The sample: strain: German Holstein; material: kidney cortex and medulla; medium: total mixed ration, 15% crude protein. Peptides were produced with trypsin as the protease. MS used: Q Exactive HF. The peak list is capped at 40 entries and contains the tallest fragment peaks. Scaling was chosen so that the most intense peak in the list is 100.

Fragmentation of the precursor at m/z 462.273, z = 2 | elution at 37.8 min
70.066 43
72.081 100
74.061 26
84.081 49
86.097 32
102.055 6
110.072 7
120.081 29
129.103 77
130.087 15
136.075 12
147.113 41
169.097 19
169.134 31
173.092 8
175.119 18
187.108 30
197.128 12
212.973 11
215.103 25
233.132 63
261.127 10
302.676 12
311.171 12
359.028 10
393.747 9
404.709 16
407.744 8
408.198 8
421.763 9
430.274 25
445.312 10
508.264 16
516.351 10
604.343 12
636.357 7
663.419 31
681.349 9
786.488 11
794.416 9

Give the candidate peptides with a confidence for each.
M[+15.9949]IFAGIKK
Estimated confidence: confident

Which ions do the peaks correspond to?
84.08 (immonium K-NH3); 86.10 (immonium L/I); 120.08 (immonium F); 129.10 (y1-H2O); 130.09 (y1-NH3); 147.11 (y1); 197.13 (b2-CH4SO); 233.13 (a2); 261.13 (b2); 408.20 (b3); 430.27 (prec-CH4SO 2+); 445.31 (y4); 516.35 (y5); 663.42 (y6)

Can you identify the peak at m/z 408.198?
The ion b3 gives the peak at m/z 408.198; it corresponds to the first 3 residues (MIF), charge 1+.

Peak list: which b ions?
b2 and b3.

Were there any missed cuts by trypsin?
The sequence shows 1: after K7.

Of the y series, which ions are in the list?
y1, y4, y5 and y6.